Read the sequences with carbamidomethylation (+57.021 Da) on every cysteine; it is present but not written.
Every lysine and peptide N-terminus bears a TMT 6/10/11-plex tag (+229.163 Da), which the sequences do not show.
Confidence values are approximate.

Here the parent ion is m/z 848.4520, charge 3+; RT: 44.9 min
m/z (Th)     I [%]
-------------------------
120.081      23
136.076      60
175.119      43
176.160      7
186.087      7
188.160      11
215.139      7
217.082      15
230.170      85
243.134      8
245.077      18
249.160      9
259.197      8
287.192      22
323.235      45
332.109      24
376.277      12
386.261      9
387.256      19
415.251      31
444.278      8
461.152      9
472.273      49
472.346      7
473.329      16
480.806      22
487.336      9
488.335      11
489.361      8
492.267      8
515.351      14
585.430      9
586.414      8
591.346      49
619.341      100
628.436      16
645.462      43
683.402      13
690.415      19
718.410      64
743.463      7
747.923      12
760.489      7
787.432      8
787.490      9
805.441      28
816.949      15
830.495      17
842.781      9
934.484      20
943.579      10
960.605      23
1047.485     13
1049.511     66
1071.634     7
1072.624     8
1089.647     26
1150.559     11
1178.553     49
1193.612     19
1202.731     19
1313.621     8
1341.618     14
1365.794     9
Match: GQGFVSEDEYLEISDIKR, probability 0.99
PTMs: only the fixed ones; Chemical formula: C107[13C]8H181N25[15N]2O37; Calculated mass: 2542.3321 Da; Matched intensity: 87%; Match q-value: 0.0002; Protein: Opioid-binding protein/cell adhesion molecule (Opcml, P32736); Organism: Rattus norvegicus; Precursor neutral mass: 2542.334 Da
Assignments:
120.081 Imm-F
136.076 Imm-Y
175.119 y1
186.087 internal QG
215.139 internal LE-CO
217.082 internal SE
230.170 cleaved tag
243.134 internal LE
245.077 internal ED
259.197 a1
287.192 b1
323.235 y3^2
332.109 internal SED
387.256 a2
415.251 b2
444.278 a3
461.152 internal SEDE
472.273 b3
480.806 y6^2
515.351 y2-NH3
591.346 a4
619.341 b4
628.436 y3-NH3
645.462 y3
683.402 y9^2
690.415 a5
718.410 b5
743.463 y4-NH3
747.923 y10^2
760.489 y4
787.432 b6-H2O
805.441 b6
830.495 y5-NH3
842.781 prec-NH3^3
934.484 b7
943.579 y6-NH3
960.605 y6
1049.511 b8
1071.634 y7-H2O
1072.624 y7-NH3
1089.647 y7
1150.559 a9
1178.553 b9
1202.731 y8
1313.621 a10
1341.618 b10
1365.794 y9

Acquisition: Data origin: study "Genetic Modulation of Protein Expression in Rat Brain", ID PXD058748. Sample species: Rattus norvegicus. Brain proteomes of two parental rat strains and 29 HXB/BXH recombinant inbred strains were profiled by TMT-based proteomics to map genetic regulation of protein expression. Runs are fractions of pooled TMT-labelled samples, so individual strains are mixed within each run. Sample conditions: material: whole brain. Enzymatic digestion was performed using trypsin. These are HCD spectra acquired on Orbitrap Fusion.